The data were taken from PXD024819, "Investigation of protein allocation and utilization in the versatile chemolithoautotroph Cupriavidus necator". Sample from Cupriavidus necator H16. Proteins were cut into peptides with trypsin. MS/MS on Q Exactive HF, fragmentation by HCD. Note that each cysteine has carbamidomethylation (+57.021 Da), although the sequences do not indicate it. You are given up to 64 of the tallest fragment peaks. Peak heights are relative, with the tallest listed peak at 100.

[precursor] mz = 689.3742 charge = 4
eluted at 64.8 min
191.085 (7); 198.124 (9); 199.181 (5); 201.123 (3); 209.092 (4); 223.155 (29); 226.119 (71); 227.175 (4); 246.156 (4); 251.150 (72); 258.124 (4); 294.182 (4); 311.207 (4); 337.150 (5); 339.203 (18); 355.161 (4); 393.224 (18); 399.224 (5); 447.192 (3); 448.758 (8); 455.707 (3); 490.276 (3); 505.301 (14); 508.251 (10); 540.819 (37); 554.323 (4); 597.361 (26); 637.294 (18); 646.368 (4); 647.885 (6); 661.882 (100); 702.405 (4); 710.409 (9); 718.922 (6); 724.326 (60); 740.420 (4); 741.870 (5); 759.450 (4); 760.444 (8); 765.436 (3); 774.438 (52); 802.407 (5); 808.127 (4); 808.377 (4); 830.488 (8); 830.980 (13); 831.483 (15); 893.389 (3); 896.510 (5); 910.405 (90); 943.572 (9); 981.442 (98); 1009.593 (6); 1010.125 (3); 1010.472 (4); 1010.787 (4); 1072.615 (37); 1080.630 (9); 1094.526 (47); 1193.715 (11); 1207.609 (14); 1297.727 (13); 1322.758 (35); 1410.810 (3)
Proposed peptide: HLPAALHGVLALEPQIIAWSEDFAR
Confidence: secure
Modified residues: none
Assignments:
198.12 → PQ-28 internal
199.18 → II-28 internal
223.16 → a2
226.12 → PQ internal
227.18 → II internal
246.16 → y2
251.15 → b2
258.12 → AW internal
337.15 → EPQ-18 internal
339.20 → PQI internal
355.16 → EPQ internal
393.22 → y3
399.22 → b8(2+)
447.19 → y7-17(2+)
448.76 → b9(2+)
455.71 → y7(2+)
490.28 → b5
505.30 → b10(2+)
508.25 → y4
540.82 → b11(2+)
554.32 → b16(3+)
597.36 → b12(2+)
637.29 → y5
661.88 → b13(2+)
710.41 → b14(2+)
724.33 → y6
740.42 → b7
765.44 → b15-18(2+)
774.44 → b15(2+)
830.98 → b16(2+)
831.48 → b16(2+)+i
896.51 → b9
910.41 → y7
981.44 → y8
1009.59 → b10
1080.63 → b11
1094.53 → y9
1193.72 → b12
1207.61 → y10
1322.76 → b13